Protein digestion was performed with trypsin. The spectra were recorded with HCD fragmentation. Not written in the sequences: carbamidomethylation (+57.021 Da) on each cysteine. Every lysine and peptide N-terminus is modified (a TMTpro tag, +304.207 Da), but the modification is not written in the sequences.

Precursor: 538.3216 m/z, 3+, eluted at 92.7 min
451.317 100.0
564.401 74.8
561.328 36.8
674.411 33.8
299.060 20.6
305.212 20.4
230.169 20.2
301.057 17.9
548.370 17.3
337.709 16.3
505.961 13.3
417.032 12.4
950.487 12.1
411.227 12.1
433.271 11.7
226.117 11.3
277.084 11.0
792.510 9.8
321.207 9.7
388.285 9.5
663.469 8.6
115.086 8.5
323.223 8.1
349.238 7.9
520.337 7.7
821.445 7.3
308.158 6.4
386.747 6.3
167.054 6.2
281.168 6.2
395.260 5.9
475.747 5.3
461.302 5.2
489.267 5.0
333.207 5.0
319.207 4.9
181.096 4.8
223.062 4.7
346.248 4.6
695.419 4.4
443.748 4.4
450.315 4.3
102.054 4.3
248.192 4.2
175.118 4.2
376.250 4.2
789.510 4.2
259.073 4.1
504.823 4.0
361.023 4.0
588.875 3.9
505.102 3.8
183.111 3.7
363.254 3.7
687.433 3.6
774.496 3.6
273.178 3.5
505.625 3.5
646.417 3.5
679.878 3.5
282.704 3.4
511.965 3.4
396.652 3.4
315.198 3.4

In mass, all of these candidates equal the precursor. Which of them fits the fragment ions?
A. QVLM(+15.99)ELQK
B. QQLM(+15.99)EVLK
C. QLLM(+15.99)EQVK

B
The b and y ions that match come to 2 for A, 10 for B and 2 for C.

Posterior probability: 99%
Explained peaks: 451.317 y1, 564.401 y2, 282.704 y2^2, 663.469 y3, 792.510 y4, 433.271 b1, 561.328 b2, 674.411 b3, 821.445 b4, 950.487 b5, 774.496 y4-H2O, 646.417 a3, 259.073 int. M(+15.99)E-H2O, 277.084 int. M(+15.99)E, 102.054 imm E, 305.212 tag ion